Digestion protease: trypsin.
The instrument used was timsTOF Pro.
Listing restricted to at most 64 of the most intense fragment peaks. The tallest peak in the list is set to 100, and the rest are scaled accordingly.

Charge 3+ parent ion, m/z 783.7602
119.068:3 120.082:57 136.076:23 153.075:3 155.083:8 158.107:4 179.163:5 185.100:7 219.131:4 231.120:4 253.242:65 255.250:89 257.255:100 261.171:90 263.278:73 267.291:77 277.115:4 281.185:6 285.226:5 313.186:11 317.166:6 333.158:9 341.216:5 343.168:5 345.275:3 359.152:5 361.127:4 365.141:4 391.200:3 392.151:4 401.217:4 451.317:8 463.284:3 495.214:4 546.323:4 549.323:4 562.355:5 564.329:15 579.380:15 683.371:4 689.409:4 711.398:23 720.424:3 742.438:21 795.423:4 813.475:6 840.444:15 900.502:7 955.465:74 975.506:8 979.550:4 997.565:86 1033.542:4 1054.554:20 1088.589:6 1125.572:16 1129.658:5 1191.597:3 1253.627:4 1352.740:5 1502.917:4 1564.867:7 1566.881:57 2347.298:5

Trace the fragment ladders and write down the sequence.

Precursor neutral mass is 2348.259 Da (m/z 783.7602, charge state 3+).

Start at 19.018 (water plus a proton) and follow the y series from the C-terminus:
y1 451.317: +432.299 = K(+304.21)
y2 579.380: +128.063 = Q
y3 742.438: +163.058 = Y
y4 813.475: +71.037 = A
y5 900.502: +87.027 = S
y6 997.565: +97.063 = P
Subtracting the last y ion from MH+: 1351.70 = unidentified residues

Take a proton (1.007) as the start and read the b series from the N-terminus:
b2 463.284: +462.277 = possibly A + S, or G + T, after taking off the terminal +304.21
b3 564.329: +101.045 = T
b4 711.398: +147.069 = F
b5 840.444: +129.046 = E
b6 955.465: +115.021 = D
b8 1125.572: +170.107 = possibly A + V, or G + L/I
b9 1253.627: +128.055 = Q

The complement of y 997.565 lies 99.08 from b 1253.627: V

That gives [462.277]TFED[170.107]QVPSAYQK(tmtpro); these steps do not settle the rest.

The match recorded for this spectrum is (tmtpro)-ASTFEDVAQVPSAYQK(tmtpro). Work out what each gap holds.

Gap 462.277 -> (tmtpro)-AS (462.276)
Gap 170.107 -> VA (170.106)
Peptide mass: 2348.251 Da (calculated).

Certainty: 99%
Ion assignments:
- y6, 997.57
- b6, 955.47
- immonium F, 120.08
- b4, 711.40
- immonium Y, 136.08
- y3, 742.44
- b8, 1125.57
- b5, 840.44
- b3, 564.33
- y2, 579.38
- y1, 451.32
- y5, 900.50
- y4, 813.48
- y2-17, 562.36
- y6-18, 979.55
- b3-18, 546.32
- b9, 1253.63
- b2, 463.28